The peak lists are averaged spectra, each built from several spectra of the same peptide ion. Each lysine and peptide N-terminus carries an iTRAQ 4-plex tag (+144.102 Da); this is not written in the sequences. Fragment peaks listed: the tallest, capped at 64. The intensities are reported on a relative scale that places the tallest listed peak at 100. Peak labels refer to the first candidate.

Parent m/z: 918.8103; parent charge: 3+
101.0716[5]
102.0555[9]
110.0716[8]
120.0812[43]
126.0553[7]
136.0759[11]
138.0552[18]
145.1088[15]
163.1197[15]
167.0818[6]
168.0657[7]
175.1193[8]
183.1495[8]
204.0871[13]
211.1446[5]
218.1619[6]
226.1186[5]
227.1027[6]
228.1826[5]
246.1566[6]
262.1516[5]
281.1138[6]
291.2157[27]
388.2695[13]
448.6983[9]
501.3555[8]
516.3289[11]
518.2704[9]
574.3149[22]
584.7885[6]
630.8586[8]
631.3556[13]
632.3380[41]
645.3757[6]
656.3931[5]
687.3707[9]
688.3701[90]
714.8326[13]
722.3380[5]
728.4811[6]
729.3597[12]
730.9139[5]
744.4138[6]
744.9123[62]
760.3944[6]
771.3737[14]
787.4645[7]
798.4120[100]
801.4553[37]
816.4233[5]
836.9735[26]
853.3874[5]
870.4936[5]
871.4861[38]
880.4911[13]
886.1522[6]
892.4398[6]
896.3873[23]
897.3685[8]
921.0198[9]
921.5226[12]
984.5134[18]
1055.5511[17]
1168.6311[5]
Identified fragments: 175.1193 = y1, 262.1516 = y2, 632.3380 = y6, 896.3873 = y8, 448.6983 = y8++, 246.1566 = b1, 518.2704 = b4, 631.3556 = b5, 760.3944 = b6, 574.3149 = b8++, 630.8586 = b9++, 688.3701 = b10++, 744.9123 = b11++, 801.4553 = b12++, 836.9735 = b13++, 880.4911 = b14++, 798.4120 = y8-H3PO4, 984.5134 = y10-H3PO4, 1055.5511 = y11-H3PO4, 1168.6311 = y12-H3PO4, 871.4861 = b14-H2O++, 921.0198 = b15-H2O++, 218.1619 = a1, 886.1522 = prec-H3PO4+++, 102.0555 = imm E, 145.1088 = cleaved tag, 921.5226 = b15-H2O++ isotope
Sequences that fit:
#1 TSNALEKDLDLLASVPS(+79.97)PSSVSR	0.98
Elemental formula: C109[13C]6H197N30[15N]2O43P
Monoisotopic mass: 2753.4092 Da
Matched intensity: 63%
Backbone bonds with an ion: 15 of 22
From protein: Stromal membrane-associated protein 2 (Smap2, Q7TN29)
Order not fixed by the main ion series: S2-A4, K7-D8, P16-S17, P18-V21

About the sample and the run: The analysed material came from Mus musculus. Fragmented by HCD.